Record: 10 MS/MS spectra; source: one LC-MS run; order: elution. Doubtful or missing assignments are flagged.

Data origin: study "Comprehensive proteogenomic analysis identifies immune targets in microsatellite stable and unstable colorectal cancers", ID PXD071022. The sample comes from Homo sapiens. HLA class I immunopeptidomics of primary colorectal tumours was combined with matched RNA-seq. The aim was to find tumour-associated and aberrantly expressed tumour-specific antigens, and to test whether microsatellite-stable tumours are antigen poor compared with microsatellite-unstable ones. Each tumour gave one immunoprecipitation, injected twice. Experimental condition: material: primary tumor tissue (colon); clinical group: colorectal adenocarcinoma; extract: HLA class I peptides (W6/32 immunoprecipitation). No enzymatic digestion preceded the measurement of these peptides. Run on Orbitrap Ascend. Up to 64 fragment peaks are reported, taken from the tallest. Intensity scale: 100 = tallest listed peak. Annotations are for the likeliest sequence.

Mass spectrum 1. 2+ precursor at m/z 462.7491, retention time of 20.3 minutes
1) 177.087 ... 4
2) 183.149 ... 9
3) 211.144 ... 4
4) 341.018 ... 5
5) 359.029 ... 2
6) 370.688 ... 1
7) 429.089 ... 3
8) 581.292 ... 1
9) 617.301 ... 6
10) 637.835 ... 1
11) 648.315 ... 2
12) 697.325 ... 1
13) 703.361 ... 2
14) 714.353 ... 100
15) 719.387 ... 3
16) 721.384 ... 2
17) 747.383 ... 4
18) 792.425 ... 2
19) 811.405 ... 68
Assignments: 617.301 = y5, 714.353 = y6, 811.405 = y7, 211.144 = b2, 697.325 = y6-17, 183.149 = a2
Top candidate: LPPEQRNA
Estimated confidence: low, 55%
Other candidates: LPPGNAREA (very low, 35%)
The fragments do not clearly separate these candidates.

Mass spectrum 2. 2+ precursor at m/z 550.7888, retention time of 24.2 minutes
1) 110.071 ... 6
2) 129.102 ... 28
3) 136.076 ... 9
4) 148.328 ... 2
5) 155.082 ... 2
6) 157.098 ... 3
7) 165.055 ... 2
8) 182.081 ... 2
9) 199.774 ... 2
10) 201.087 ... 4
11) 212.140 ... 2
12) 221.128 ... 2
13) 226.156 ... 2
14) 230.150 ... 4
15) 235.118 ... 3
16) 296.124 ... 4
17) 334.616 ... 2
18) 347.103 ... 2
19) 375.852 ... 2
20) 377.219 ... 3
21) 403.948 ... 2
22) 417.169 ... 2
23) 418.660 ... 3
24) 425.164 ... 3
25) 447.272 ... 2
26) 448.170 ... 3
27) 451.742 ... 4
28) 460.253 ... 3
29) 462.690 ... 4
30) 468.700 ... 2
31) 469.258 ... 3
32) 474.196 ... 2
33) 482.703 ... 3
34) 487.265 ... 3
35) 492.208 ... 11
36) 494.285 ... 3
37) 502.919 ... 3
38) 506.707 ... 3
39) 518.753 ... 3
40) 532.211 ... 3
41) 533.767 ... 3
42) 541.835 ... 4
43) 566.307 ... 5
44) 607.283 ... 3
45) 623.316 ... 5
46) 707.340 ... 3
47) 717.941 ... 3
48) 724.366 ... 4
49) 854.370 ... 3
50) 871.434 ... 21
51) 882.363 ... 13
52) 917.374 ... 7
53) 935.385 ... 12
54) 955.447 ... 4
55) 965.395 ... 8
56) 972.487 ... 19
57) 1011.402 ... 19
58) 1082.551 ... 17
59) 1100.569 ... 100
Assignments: 182.081 = y1, 296.124 = y2, 623.316 = y5, 724.366 = y6, 871.434 = y7, 972.487 = y8, 230.150 = b2, 377.219 = b3, 460.253 = b8^2, 707.340 = y6-17, 955.447 = y8-17, 212.140 = b2-18, 451.742 = b8-17^2, 1100.569 = prec, 136.076 = imm(Y)
Top candidate: KTFTAKQNY
Estimated confidence: high, 99%
Formula: C50H77N13O15 | Matched intensity: 46% | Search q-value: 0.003

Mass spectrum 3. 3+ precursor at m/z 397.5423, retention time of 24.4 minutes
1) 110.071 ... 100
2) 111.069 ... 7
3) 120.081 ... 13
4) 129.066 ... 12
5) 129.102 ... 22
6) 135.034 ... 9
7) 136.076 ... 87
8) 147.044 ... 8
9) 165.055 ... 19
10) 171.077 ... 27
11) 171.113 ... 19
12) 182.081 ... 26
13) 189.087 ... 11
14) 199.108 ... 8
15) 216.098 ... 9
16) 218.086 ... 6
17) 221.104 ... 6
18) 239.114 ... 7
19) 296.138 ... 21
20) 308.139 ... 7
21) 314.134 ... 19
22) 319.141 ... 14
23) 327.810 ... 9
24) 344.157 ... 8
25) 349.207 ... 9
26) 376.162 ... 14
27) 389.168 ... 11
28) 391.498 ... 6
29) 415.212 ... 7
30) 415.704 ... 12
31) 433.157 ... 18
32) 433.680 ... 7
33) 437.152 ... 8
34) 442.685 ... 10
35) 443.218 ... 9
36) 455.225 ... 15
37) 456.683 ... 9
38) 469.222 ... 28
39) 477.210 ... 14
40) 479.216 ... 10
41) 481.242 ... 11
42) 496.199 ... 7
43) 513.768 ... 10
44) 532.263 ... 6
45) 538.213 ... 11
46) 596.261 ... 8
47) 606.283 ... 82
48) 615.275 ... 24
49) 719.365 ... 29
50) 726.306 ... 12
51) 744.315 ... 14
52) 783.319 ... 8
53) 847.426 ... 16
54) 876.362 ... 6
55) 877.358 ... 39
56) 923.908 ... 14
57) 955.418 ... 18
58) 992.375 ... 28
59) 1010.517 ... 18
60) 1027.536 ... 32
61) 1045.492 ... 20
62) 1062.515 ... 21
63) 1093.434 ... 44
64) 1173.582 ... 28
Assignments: 182.081 = y1, 469.222 = y3, 606.283 = y4, 719.365 = y5, 847.426 = y6, 481.242 = y7^2, 1062.515 = y8, 415.704 = y6-17^2, 1045.492 = y8-17, 455.225 = b4-17, 344.157 = internal-TNQ, 110.071 = imm(H), 136.076 = imm(Y)
Top candidate: KTNQLHRMY
Estimated confidence: high, 99%
Formula: C51H83N17O14S | Matched intensity: 39% | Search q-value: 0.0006

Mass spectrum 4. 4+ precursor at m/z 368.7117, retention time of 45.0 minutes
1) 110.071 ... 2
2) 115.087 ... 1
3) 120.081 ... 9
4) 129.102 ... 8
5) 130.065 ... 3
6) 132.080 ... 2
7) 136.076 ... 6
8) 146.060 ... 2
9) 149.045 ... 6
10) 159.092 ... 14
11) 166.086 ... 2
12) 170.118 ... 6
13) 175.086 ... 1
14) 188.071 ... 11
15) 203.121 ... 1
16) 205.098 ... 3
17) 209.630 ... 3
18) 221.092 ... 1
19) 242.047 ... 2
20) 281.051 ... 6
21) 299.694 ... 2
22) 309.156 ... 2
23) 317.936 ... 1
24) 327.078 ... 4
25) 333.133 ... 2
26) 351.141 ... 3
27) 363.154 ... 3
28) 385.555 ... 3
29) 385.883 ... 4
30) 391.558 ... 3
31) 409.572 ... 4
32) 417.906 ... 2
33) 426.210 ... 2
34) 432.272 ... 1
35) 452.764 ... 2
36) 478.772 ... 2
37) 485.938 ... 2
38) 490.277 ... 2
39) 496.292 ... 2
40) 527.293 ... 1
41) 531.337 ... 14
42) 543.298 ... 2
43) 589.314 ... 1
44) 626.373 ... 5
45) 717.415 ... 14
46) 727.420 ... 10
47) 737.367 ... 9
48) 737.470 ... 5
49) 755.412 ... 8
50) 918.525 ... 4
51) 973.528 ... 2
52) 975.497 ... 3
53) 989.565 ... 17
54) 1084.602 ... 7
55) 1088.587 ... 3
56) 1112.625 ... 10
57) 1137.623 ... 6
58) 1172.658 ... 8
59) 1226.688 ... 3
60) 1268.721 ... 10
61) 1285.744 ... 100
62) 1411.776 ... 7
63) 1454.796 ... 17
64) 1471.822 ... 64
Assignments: 205.098 = y1, 717.415 = y5, 975.497 = y7, 1088.587 = y8, 626.373 = b5, 755.412 = b6, 385.555 = b9^3, 1226.688 = y9-18, 1137.623 = b9-17, 727.420 = a6, 1471.822 = prec, 159.092 = imm(W)
Top candidate: RARLEESRRLW
Estimated confidence: fairly high, 90%
Formula: C63H106N24O17 | Matched intensity: 29% | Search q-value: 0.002

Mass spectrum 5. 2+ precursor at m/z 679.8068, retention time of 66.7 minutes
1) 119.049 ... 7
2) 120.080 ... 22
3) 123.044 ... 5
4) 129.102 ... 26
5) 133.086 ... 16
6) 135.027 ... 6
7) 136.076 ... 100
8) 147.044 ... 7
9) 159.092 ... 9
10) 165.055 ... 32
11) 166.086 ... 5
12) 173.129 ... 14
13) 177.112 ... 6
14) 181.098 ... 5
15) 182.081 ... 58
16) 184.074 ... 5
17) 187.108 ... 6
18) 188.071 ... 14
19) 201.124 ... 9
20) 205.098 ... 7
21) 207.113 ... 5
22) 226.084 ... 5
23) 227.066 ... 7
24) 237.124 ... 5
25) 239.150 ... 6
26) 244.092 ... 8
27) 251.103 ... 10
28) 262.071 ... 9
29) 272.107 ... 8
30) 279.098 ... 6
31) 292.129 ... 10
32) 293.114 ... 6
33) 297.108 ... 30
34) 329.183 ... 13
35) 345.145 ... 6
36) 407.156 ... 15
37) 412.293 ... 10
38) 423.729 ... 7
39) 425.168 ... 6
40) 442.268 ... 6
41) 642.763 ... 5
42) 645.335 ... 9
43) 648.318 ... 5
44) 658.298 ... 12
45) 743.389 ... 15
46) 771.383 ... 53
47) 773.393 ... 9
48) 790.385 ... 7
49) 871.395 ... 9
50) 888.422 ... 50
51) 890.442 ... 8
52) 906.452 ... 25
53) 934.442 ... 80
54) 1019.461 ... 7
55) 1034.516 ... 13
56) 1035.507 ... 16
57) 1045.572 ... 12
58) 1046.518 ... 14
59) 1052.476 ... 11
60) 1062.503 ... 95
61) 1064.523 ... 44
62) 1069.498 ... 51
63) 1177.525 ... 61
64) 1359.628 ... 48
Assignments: 182.081 = y1, 297.108 = y2, 425.168 = y3, 1069.498 = y8, 658.298 = b6, 771.383 = b7, 934.442 = b8, 1062.503 = b9, 1177.525 = b10, 279.098 = y2-18, 407.156 = y3-18, 1052.476 = y8-17, 272.107 = b3-18, 743.389 = a7, 906.452 = a8, 1034.516 = a9, 244.092 = internal-QD, 292.129 = internal-YQ, 645.335 = internal-PRDIY, 773.393 = internal-PRDIYQ, 136.076 = imm(Y)
Top candidate: ASMPRDIYQDY
Estimated confidence: high, 99%
Formula: C59H87N15O20S | Matched intensity: 56% | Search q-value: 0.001

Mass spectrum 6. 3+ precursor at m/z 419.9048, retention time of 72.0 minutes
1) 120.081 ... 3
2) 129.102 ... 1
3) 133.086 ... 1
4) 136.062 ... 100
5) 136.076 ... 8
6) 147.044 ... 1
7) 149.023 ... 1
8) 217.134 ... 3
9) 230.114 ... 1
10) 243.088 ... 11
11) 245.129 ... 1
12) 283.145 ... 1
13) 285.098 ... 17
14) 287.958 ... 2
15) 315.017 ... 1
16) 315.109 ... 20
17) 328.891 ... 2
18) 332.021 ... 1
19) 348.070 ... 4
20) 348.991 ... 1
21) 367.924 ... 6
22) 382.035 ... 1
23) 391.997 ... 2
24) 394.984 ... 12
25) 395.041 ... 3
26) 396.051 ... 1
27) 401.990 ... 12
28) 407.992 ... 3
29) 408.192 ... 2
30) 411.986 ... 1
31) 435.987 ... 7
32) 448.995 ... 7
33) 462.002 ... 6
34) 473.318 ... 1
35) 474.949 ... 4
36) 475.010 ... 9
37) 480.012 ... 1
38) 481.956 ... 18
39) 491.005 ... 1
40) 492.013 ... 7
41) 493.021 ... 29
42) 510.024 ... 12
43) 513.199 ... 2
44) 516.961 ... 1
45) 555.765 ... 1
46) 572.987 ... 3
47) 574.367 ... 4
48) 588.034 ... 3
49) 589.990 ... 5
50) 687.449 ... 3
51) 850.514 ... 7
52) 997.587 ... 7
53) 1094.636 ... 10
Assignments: 473.318 = y4, 574.367 = y5, 687.449 = y6, 850.514 = y7, 997.587 = y8, 1094.636 = y9, 408.192 = b3, 120.081 = imm(F), 136.076 = imm(Y)
Top candidate: YPFYLTVKRA
Estimated confidence: fairly high, 90%
Formula: C62H92N14O14 | Matched intensity: 12% | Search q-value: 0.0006

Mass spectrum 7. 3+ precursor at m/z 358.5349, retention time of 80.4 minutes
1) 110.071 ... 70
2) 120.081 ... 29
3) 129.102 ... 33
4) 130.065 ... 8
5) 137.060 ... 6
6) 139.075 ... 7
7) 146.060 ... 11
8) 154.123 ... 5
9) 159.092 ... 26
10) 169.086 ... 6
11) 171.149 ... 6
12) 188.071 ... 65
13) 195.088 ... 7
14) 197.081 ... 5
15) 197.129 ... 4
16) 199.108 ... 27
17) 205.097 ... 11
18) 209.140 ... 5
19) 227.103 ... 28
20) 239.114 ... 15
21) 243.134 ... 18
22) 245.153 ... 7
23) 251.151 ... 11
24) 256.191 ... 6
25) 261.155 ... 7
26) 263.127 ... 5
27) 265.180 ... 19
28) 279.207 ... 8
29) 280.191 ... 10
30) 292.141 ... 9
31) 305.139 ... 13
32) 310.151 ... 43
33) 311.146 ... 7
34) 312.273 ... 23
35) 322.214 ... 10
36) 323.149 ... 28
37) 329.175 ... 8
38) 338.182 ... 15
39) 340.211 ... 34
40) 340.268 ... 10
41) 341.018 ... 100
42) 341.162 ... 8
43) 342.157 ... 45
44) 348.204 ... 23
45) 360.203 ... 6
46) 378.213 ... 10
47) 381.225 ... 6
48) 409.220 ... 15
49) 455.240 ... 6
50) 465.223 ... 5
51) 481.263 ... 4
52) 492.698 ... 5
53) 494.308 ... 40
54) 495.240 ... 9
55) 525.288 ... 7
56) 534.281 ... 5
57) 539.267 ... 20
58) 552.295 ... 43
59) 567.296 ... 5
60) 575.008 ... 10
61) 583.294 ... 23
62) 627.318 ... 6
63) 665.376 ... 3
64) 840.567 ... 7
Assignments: 205.097 = y1, 342.157 = y2, 455.240 = y3, 552.295 = y4, 665.376 = y5, 310.151 = b3, 409.220 = b4, 534.281 = y4-18, 292.141 = b3-18, 381.225 = a4, 338.182 = internal-THV, 348.204 = internal-PLH, 110.071 = imm(H), 159.092 = imm(W)
Top candidate: ATHVLPLHW
Estimated confidence: high, 99%
Formula: C52H76N14O11 | Matched intensity: 30% | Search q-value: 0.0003

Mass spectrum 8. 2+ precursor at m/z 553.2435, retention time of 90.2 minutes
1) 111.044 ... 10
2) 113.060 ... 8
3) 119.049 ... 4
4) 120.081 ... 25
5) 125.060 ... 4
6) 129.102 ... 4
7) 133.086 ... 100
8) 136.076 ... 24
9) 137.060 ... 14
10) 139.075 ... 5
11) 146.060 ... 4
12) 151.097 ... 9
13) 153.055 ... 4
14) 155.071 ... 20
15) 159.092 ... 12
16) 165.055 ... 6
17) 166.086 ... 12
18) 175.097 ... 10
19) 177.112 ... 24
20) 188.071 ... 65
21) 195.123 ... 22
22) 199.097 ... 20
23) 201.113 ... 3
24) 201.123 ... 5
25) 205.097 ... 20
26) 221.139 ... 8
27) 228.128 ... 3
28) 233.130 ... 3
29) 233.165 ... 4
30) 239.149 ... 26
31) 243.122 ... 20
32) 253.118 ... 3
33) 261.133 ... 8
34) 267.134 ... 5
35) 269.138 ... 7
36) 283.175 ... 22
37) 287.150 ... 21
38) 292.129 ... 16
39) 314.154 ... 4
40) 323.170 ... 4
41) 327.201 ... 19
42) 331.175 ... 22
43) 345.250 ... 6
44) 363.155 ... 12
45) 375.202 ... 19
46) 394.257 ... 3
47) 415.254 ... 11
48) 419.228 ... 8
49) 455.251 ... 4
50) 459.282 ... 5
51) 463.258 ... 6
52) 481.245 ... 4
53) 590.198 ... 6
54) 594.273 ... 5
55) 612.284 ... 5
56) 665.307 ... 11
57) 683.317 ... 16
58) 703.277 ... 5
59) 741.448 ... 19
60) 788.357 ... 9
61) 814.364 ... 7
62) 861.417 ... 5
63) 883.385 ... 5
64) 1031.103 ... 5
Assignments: 205.097 = y1, 292.129 = y2, 481.245 = b4, 612.284 = b5, 683.317 = b6, 814.364 = b7, 594.273 = b5-18, 665.307 = b6-18, 883.385 = b8-18, 159.092 = imm(W)
Top candidate: ETLHMAMSW
Estimated confidence: fairly high, 90%
Formula: C48H72N12O14S2 | Matched intensity: 13% | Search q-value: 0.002

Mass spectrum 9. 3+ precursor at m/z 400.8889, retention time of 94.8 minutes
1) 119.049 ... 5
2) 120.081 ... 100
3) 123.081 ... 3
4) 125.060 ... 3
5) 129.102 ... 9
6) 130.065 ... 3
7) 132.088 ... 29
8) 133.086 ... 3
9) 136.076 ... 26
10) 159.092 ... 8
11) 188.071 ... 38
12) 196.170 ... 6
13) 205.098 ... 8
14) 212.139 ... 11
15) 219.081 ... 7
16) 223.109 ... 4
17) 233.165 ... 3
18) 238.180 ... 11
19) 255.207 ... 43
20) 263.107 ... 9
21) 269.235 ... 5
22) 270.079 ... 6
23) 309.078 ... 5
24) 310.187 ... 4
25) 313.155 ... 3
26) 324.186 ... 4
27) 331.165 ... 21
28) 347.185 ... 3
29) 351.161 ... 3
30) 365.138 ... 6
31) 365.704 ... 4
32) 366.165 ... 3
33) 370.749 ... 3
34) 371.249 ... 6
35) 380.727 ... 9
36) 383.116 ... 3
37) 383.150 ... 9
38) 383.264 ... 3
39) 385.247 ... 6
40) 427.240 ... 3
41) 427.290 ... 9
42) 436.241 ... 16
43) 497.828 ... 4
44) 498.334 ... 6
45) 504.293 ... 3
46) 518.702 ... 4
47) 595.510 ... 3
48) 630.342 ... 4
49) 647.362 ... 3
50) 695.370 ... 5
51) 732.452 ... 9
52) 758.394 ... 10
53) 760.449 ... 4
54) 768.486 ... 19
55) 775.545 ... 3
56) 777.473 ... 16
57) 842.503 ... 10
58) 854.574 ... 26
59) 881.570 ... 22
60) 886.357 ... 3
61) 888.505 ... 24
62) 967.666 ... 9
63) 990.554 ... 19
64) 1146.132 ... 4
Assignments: 313.155 = y2, 647.362 = b5, 324.186 = b5^2, 760.449 = b6, 380.727 = b6^2, 888.505 = b7, 630.342 = b5-17, 436.241 = b7-17^2, 732.452 = a6, 120.081 = imm(F)
Top candidate: KSRQFLQFF
Estimated confidence: fairly high, 85%
Formula: C58H85N15O13 | Matched intensity: 26% | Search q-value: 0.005

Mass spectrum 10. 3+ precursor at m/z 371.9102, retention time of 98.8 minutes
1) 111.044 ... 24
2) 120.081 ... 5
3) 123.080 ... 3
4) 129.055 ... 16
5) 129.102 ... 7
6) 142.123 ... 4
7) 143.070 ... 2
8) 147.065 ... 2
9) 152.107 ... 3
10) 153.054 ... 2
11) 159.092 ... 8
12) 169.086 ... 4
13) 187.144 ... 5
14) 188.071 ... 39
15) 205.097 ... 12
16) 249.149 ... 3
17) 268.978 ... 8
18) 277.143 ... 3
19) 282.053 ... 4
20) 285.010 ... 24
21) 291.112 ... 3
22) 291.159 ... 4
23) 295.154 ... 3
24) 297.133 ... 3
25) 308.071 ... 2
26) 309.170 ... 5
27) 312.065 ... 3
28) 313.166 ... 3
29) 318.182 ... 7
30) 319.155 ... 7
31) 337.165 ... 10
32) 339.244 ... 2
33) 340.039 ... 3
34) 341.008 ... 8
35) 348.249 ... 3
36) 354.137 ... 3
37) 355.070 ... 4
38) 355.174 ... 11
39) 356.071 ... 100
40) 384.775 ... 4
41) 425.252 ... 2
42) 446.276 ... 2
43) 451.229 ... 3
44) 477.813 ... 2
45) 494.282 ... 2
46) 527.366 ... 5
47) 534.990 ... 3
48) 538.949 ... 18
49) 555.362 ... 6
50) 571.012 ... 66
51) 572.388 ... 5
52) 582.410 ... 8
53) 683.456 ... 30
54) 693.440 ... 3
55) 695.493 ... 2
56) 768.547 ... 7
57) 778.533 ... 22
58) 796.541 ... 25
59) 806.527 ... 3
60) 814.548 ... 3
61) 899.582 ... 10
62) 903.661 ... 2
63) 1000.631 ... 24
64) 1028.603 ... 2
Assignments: 205.097 = y1, 318.182 = y2, 446.276 = y3, 899.582 = y7, 1000.631 = y8, 555.362 = b5, 796.541 = b7, 778.533 = b7-18, 187.144 = a2, 527.366 = a5, 768.547 = a7, 159.092 = imm(W)
Top candidate: LTLRAIKLW
Estimated confidence: high, 99%
Formula: C54H92N14O11 | Matched intensity: 21% | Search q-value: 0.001